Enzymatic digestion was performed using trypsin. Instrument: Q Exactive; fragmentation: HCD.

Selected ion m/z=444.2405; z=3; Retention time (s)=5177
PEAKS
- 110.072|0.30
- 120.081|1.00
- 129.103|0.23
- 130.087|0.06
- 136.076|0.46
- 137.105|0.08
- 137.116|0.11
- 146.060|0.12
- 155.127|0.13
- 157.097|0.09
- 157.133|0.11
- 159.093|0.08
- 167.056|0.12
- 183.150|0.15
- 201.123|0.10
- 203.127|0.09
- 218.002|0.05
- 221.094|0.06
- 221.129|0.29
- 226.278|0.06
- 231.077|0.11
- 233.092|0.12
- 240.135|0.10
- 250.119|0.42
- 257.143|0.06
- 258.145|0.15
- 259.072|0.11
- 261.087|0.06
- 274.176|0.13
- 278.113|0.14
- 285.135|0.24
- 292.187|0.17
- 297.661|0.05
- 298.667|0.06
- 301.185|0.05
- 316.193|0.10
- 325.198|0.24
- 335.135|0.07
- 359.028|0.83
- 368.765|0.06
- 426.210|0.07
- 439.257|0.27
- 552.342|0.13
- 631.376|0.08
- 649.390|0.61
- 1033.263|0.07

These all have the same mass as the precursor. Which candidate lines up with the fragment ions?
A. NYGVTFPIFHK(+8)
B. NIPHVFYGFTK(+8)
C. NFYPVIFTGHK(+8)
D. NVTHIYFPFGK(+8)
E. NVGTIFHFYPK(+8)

The answer is NYGVTFPIFHK(+8), option A. A count of matched b and y ions gives 8 for A, 1 for B, 2 for C, 1 for D and 1 for E.

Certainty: very high, 99%
Fragment assignments: imm. H at 110.072; imm. F at 120.081; internal GV-CO at 129.103; imm. Y at 136.076; y1-H2O at 137.116; y1 at 155.127; internal GV at 157.097; internal VT at 201.123; internal YG at 221.094; internal GVT-H2O at 240.135; a2 at 250.119; internal GVT at 258.145; b2-NH3 at 261.087; y2-H2O at 274.176; b2 at 278.113; internal FH at 285.135; y2 at 292.187; y5++ at 325.198; b3 at 335.135; y3 at 439.257; y4 at 552.342; y5 at 649.390